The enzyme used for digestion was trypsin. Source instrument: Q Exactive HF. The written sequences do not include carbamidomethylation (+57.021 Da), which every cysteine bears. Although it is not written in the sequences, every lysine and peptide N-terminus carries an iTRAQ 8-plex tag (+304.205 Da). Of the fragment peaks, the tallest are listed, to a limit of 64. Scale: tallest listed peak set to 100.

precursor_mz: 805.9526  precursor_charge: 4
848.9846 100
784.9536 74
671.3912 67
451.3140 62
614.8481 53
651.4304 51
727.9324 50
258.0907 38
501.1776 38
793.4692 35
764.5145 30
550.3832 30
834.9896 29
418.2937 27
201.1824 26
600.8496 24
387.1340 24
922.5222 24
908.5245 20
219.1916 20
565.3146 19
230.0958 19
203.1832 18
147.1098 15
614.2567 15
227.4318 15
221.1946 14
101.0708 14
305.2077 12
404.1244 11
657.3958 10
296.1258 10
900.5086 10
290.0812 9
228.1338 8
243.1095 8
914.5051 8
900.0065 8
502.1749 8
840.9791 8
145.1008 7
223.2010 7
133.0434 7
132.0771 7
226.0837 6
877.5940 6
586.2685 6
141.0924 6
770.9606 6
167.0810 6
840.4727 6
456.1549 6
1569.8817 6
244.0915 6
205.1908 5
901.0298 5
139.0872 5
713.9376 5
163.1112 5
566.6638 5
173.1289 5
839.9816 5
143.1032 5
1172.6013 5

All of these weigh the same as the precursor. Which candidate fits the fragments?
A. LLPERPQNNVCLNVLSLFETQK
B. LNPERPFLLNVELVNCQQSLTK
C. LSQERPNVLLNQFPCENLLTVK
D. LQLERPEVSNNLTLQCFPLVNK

Best fit: C
Ion matches (b and y): 2 for A, 2 for B, 14 for C and 3 for D.

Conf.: 99%
Peak identities: 101.0708 [immonium Q]; 133.0434 [immonium C(cam)]; 228.1338 [LN internal]; 230.0958 [PC-CO internal]; 243.1095 [NQ internal]; 244.0915 [EN internal]; 258.0907 [PC internal]; 290.0812 [CE internal]; 387.1340 [PCE internal]; 404.1244 [CEN internal]; 418.2937 [b1]; 451.3140 [y1]; 501.1776 [PCEN internal]; 550.3832 [y2]; 565.3146 [b7++]; 614.2567 [PCENL internal]; 614.8481 [b8++]; 651.4304 [y3]; 671.3912 [b9++]; 727.9324 [b10++]; 764.5145 [y4]; 784.9536 [b11++]; 839.9816 [b12-H2O++]; 840.4727 [b12-NH3++]; 840.9791 [b12-NH3++ isotope]; 848.9846 [b12++]; 877.5940 [y5]; 900.5086 [b5-H2O]; 922.5222 [b13++]; 1172.6013 [b17++]